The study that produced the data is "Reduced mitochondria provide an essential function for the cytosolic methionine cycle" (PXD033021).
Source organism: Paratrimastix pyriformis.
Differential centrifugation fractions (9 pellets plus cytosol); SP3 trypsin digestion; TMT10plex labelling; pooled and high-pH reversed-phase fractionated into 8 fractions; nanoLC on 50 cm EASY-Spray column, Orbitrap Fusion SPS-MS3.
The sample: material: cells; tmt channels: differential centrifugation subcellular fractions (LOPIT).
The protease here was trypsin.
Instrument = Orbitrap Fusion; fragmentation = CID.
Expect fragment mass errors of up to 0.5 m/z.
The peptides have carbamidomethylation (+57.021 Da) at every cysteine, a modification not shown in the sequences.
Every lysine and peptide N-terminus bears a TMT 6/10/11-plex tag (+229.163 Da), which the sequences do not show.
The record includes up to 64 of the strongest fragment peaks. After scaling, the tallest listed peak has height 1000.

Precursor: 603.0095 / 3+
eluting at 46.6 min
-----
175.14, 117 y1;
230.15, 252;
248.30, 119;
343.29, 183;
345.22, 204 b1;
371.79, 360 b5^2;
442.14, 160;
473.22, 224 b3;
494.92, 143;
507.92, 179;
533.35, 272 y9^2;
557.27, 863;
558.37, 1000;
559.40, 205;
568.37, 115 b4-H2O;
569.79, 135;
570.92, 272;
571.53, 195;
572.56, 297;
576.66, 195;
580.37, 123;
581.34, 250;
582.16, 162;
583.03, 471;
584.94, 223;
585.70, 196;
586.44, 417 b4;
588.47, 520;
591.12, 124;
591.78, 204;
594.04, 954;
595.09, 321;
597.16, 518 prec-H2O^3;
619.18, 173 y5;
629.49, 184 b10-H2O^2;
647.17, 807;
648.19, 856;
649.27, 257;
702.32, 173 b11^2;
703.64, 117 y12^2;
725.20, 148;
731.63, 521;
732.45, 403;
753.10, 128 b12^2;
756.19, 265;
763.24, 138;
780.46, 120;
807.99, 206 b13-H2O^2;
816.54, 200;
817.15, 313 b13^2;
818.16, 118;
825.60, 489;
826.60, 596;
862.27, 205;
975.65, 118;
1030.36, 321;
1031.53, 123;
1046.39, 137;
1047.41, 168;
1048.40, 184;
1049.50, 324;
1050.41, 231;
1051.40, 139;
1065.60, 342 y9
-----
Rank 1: DGALRPLVHSQTQR (prob. 99%)
Mods: only the fixed ones
Elemental formula: C74[13C]4H132N25[15N]O23
Calculated mass: 1806.0063 Da
Precursor mass error: +0.2 ppm
Backbone bonds with an ion: 9 of 13
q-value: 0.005
Taxon: Paratrimastix pyriformis
Specificity: one end was not made by the enzyme
Residues whose order the peaks leave open: P6-H9, S10-Q11